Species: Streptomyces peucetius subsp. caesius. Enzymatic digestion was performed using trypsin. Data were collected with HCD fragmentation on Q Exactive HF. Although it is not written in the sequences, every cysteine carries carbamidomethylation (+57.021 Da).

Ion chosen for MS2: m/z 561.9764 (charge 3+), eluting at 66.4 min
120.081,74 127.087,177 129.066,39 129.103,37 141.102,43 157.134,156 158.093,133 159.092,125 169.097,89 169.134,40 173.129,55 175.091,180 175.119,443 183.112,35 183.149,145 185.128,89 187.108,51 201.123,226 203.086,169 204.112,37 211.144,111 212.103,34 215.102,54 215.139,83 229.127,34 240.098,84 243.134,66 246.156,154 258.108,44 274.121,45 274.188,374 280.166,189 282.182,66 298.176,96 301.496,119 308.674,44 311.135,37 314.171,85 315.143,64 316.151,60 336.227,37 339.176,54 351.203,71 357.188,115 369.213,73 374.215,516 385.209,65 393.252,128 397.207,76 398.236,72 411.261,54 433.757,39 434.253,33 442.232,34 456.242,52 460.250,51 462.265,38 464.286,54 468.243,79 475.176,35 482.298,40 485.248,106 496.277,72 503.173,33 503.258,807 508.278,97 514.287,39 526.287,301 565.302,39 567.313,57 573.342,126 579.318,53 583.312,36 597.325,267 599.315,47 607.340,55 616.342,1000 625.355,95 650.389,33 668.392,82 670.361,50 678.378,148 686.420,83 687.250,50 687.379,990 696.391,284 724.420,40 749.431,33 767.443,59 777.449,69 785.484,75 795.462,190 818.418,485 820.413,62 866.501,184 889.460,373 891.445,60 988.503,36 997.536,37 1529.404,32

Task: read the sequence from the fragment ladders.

The precursor appears at m/z 561.9764 with charge 3+; its neutral mass is 1682.907 Da.

From a start of water plus a proton (19.018), the y ions read from the C-terminal end:
y1 175.119: +156.101 = R
y2 246.156: +71.037 = A
y3 374.215: +128.059 = Q
y4 503.258: +129.043 = E
y5 616.342: +113.084 = L/I
y6 687.379: +71.037 = A
y7 818.418: +131.039 = M
y8 889.460: +71.042 = A
From the end of the y ladder to the whole peptide (MH+): 794.45 = a gap of unknown composition

For the b series, read from the N-terminus and start from a proton (1.007):
b2 169.097: +168.090 = maybe A + P; order not shown
b3 282.182: +113.085 = L/I
b4 369.213: +87.031 = S
b5 482.298: +113.085 = L/I
b6 597.325: +115.027 = D
b7 696.391: +99.066 = V
b8 795.462: +99.071 = V
b9 866.501: +71.039 = A
b10 997.536: +131.035 = M

So far the sequence reads [168.090]LSLDVVAMALEQAR, with masses in place of the unread parts. L is written for L/I.

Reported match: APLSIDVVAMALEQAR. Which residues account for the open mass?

168.090 = AP (calculated 168.090)
The whole peptide comes to 1682.903 Da, against 1682.907 measured.

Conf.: 99%
Annotated peaks: a(2) 141.102; AL-CO internal 157.134; y(1)-NH3 158.093; b(2) 169.097; LS-CO internal 173.129; AM-CO internal 175.091; y(1) 175.119; LS-H2O internal 183.112; PL-CO internal 183.149; AL internal 185.128; DV-CO internal 187.108; LS internal 201.123; AM internal 203.086; PL internal 211.144; DV internal 215.102; LE-CO internal 215.139; y(2)-NH3 229.127; EQ-H2O internal 240.098; LE internal 243.134; y(2) 246.156; EQ internal 258.108; AMA internal 274.121; PLS-H2O internal 280.166; b(3) 282.182; PLS internal 298.176; y(5)^2 308.674; DVV internal 314.171; SID internal 316.151; b(4)-H2O 351.203; y(3)-NH3 357.188; b(4) 369.213; y(3) 374.215; DVVA internal 385.209; PLSI internal 411.261; ALEQ internal 442.232; b(5)-H2O 464.286; b(5) 482.298; y(4)-H2O 485.248; y(4) 503.258; PLSID internal 526.287; b(6)-H2O 579.318; b(6) 597.325; y(5)-NH3 599.315; y(5) 616.342; PLSIDV internal 625.355; b(7)-H2O 678.378; y(6) 687.379; b(7) 696.391; b(8)-H2O 777.449; b(8) 795.462; y(7) 818.418; b(9) 866.501; y(8) 889.460; b(10) 997.536